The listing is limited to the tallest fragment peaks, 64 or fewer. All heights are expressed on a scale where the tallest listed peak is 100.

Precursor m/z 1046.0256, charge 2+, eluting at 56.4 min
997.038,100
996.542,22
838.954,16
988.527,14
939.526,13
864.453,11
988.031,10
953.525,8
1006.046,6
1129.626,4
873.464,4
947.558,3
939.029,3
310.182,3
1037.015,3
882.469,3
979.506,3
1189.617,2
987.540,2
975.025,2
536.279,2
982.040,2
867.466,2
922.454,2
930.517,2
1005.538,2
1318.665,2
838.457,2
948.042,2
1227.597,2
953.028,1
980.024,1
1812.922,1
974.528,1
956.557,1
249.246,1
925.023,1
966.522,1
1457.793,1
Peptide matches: {"DK[+4.0251]S[+79.9663]PVR[+6.0201]EPIDNLTPEER[+6.0201]": 0.99}
Monoisotopic mass: 2090.0386 Da
Bonds covered: 7 of 16
Protein match: RNA-binding protein 39 (RBM39, Q14498)
Protein's organism: Homo sapiens
Neutral mass: 2090.037 Da
Ion assignments: 310.182 y2, 536.279 y4, 838.954 y14++, 864.453 y7, 873.464 y15-H3PO4++, 922.454 y15++, 939.526 y16-H3PO4++, 979.506 y16-H2O++, 997.038 precursor-H3PO4++, 1037.015 precursor-H2O++, 1129.626 b10-H3PO4, 1189.617 y10, 1227.597 b10, 1318.665 y11, 1457.793 b13-H3PO4

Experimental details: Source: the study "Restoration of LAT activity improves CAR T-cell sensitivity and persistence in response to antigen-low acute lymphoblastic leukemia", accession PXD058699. organism=Homo sapiens. For digestion, trypsin was used. Acquired on Q Exactive HF-X with HCD.